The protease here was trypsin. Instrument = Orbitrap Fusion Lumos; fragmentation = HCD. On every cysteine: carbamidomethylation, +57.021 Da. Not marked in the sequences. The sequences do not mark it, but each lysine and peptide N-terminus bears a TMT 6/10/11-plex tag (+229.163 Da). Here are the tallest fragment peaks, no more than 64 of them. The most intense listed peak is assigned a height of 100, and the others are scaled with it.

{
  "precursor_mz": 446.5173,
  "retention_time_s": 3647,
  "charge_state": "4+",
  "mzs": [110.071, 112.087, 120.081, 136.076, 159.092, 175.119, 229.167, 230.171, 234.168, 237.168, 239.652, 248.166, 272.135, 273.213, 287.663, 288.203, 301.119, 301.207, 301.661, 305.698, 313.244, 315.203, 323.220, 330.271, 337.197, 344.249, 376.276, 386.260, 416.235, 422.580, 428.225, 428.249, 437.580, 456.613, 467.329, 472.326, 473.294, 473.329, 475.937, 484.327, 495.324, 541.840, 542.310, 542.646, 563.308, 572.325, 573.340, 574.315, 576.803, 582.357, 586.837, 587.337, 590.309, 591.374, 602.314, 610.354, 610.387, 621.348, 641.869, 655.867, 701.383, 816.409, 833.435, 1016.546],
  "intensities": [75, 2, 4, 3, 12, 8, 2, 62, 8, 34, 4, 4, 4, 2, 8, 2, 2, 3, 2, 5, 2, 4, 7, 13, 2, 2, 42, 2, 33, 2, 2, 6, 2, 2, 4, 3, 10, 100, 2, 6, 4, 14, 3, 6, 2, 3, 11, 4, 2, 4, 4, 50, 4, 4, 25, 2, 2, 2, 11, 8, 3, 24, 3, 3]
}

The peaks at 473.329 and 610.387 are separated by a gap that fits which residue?
Gap of 137.058 observed, consistent with residue mass 137.059 for histidine (H).

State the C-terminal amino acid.
Lysine, symbol K.

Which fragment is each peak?
110.071: immonium H; 159.092: immonium W; 230.171: cleaved tag; 237.168: y2²⁺; 273.213: a1; 301.207: b1; 305.698: y3²⁺; 323.220: y4³⁺; 376.276: y1; 416.235: b2; 437.580: b7³⁺; 456.613: y7³⁺; 467.329: int. KH-CO; 473.294: int. DK; 473.329: y2; 484.327: y4²⁺; 495.324: int. KH; 541.840: y5²⁺; 574.315: a3; 587.337: b6²⁺; 591.374: y6²⁺; 602.314: b3; 610.354: int. DKH; 610.387: y3; 655.867: b7²⁺; 701.383: b4; 816.409: b5

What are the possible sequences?
ADWVDKHPK (99%)

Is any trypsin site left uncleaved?
1 missed: after K6.

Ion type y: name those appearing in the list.
y1, y2, y3, y4, y5, y6 and y7.

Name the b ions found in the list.
b1, b2, b3, b4, b5, b6 and b7.